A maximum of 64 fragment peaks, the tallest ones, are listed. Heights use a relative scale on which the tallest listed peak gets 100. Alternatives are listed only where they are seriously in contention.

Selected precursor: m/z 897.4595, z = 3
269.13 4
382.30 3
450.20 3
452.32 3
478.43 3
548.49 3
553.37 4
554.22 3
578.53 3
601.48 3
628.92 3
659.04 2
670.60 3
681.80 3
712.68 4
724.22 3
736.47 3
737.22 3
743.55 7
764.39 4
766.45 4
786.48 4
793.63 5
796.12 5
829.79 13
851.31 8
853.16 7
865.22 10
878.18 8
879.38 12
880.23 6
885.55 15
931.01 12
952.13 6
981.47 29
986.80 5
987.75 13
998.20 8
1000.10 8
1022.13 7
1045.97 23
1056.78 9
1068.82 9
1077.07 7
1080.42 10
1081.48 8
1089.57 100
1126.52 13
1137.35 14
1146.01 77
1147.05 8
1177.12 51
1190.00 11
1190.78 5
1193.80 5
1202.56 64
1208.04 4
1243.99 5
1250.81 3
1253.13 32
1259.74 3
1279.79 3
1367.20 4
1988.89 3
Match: NATLLSETSTIYELITNR[+10.0083]EDNFK[+8.0142]
Probability: 90%
Formula: C104[13C]12H186N24[15N]6O42
Theoretical neutral mass: 2689.3566 Da
Precursor mass error: +0.0 ppm
Share of listed intensity explained: 53%
Backbone bonds with an ion: 8 of 22
Source protein: 2-succinyl-5-enolpyruvyl-6-hydroxy-3-cyclohexene-1-carboxylate synthase (menD, A6QFQ3)
Protein positions: 518-540
Order taken from the database: N1-A2, S9-E13, L14-K23
Peak labels:
- y18++, 1089.57
- y19++, 1146.01
- y20++, 1202.56
- y21++, 1253.13
- y16++, 981.47
- y17++, 1045.97
- y21-H2O+++, 829.79
- y15++, 931.01
- b19++ or y18-H2O++, 1080.42
- y20-H2O++, 1193.80
- b13++, 712.68
- b3-H2O, 269.13
- b22-H2O++, 1259.74
- b4-H2O, 382.30
- y22-H2O++, 1279.79

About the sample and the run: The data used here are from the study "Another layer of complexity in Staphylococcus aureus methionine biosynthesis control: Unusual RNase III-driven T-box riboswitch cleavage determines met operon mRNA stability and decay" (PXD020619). Species: Staphylococcus aureus subsp. aureus str. Newman. Experimental condition: strain: Newman; material: cells; medium: chemically defined medium without methionine; treatment: methionine addition after methionine deprivation; dose: 10 mM methionine. Digestion protease: trypsin. Expect fragment mass errors of up to 0.5 m/z.